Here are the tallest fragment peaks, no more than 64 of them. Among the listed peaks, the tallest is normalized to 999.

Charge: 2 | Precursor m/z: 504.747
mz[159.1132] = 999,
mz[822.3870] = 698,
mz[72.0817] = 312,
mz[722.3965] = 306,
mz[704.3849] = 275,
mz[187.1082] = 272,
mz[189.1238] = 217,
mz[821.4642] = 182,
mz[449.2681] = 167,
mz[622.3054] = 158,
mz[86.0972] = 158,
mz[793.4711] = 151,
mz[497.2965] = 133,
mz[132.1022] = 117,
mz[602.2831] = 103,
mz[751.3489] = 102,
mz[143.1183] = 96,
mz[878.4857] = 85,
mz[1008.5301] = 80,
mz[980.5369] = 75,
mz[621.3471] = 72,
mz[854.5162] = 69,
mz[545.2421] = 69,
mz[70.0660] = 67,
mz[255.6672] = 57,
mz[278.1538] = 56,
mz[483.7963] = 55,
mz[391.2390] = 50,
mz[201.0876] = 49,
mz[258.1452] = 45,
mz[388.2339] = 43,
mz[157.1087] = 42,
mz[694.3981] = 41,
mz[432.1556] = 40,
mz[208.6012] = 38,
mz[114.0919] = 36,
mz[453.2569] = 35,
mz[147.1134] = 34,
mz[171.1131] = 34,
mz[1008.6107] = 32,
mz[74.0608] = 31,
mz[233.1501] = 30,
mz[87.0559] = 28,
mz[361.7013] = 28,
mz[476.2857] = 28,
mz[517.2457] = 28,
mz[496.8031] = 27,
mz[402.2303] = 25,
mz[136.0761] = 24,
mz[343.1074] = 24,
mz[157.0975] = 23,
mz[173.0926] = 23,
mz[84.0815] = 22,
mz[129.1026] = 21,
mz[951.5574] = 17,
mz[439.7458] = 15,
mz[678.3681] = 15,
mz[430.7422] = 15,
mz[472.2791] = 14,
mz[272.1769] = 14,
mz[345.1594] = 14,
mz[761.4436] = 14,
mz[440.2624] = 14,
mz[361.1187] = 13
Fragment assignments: 147.11 [y1 +K]; 278.15 [y2 +M]; 391.24 [y3 +L]; 622.31 [y5 +CQ]; 751.35 [y6 +E]; 822.39 [y7 +A]; 187.11 [b2 +SV]; 258.15 [b3 +A]; 129.10 [y1-18]; 159.11 [a2]; 143.12 [internal-VA-28]; 171.11 [internal-VA]; 173.09 [internal-AE-28]; 201.09 [internal-AE]; 343.11 [internal-ECQ-18]; 345.16 [internal-CQL]; 361.12 [internal-ECQ]; 432.16 [internal-AECQ]; 72.08 [V immonium]; 84.08 [K-17 immonium]; 86.10 [L/I immonium]
Matches:
1. SVAECQLMK: confident
Chemical formula: C41H73N11O14S2 | Backbone bonds with an ion: 6 of 8 | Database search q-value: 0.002 | Measured neutral mass: 1007.479 Da | Order not fixed by the main ion series: S1-V2, C5-Q6
Likely interfering peptide: RPQAPATVGL [z=2] - 132.10 [y1]; 189.12 [y2]; 453.26 [b4]; 621.35 [b6]; 722.40 [b7]; 821.46 [b8]; 878.49 [b9]

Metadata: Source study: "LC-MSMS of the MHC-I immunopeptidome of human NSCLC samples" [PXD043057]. The sample comes from Homo sapiens. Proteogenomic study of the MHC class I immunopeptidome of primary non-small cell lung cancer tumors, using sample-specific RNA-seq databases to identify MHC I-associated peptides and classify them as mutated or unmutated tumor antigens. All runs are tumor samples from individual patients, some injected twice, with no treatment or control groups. Recorded for this sample: material: lung tumor tissue; clinical group: non-small cell lung carcinoma; extract: MHC class I immunoprecipitation (W6/32), eluted peptides. Protease treatment was omitted before the peptides were measured. Measured on orbitrap.